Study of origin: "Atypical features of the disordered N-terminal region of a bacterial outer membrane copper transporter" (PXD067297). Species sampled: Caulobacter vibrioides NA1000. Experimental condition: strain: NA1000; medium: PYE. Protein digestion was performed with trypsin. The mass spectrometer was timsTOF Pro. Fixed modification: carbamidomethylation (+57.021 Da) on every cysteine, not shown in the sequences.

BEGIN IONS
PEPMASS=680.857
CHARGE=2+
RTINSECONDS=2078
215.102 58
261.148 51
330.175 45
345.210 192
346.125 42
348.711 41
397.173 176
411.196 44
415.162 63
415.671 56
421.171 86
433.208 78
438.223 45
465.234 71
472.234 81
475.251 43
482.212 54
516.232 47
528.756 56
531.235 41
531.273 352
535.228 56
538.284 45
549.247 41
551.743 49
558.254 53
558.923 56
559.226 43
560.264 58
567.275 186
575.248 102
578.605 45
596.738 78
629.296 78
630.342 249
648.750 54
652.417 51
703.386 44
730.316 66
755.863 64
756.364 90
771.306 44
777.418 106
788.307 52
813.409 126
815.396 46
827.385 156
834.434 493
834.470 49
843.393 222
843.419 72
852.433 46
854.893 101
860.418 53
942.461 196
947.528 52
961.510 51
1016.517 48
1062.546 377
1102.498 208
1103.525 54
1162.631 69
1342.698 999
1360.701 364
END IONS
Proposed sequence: QAVDLGFVGEPTK (prob. 0.99)
Elemental formula: C61H97N15O20; Bonds covered: 7 of 12; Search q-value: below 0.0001; Species: Caulobacter vibrioides; Specificity: one end was not made by the enzyme; Residues whose order the peaks leave open: Q1-V3, G9-E10, P11-K13
Fragment assignments:
345.210	y3
531.273	y5
630.342	y6
777.418	y7
834.434	y8
947.528	y9
1062.546	y10
1016.517	b10
397.173	b4-17
567.275	b6-17
813.409	b8-17
1360.701	parent
433.208	int DLGF